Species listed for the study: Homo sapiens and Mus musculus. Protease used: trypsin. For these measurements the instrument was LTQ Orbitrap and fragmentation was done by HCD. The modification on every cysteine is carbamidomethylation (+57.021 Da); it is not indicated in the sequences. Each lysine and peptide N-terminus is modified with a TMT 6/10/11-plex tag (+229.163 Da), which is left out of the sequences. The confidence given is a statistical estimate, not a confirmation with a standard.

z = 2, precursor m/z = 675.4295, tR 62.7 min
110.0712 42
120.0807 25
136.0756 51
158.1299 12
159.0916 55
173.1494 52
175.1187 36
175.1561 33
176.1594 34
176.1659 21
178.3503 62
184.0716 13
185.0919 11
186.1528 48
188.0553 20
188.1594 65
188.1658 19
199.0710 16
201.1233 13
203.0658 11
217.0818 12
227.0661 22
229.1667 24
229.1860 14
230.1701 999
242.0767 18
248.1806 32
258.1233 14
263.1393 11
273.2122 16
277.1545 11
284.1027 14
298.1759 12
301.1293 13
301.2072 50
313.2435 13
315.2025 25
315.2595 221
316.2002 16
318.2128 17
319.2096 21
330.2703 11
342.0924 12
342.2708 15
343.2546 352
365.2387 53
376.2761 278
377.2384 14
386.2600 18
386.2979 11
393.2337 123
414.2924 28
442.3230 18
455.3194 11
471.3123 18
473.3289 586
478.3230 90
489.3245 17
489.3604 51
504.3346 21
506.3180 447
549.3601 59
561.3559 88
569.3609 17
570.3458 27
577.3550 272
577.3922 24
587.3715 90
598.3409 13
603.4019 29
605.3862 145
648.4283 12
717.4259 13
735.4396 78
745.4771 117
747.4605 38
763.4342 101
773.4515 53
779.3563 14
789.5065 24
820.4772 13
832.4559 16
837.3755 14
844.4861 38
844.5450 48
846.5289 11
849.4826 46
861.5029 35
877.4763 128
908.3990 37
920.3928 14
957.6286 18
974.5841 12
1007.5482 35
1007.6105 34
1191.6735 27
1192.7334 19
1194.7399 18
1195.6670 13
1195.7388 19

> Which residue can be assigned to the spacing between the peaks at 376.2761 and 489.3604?
The difference is 113.0843, which corresponds to leucine or isoleucine (L/I), residue mass 113.0841.

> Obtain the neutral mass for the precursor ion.
The calculation (m/z − 1.00728) × 2 returns 1348.844 Da.

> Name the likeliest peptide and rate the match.
YLVAANLK [0.98]

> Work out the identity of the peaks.
imm. Y at 136.0756 | cleaved tag at 230.1701 | a1 at 365.2387 | y1 at 376.2761 | b1 at 393.2337 | a2 at 478.3230 | y2 at 489.3604 | b2 at 506.3180 | a3 at 577.3922 | b3-H2O at 587.3715 | y3 at 603.4019 | b3 at 605.3862 | y5 at 745.4771 | b5 at 747.4605 | y6 at 844.5450 | b6 at 861.5029 | y7 at 957.6286 | b7 at 974.5841
Likely interfering peptide: LYAWNPK, 2+, precursor 675.40. Ions: y2 at 473.3289 | b3 at 577.3550 | b4 at 763.4342 | y4 at 773.4515 | y5 at 844.4861 | b5 at 877.4763 | y6 at 1007.5482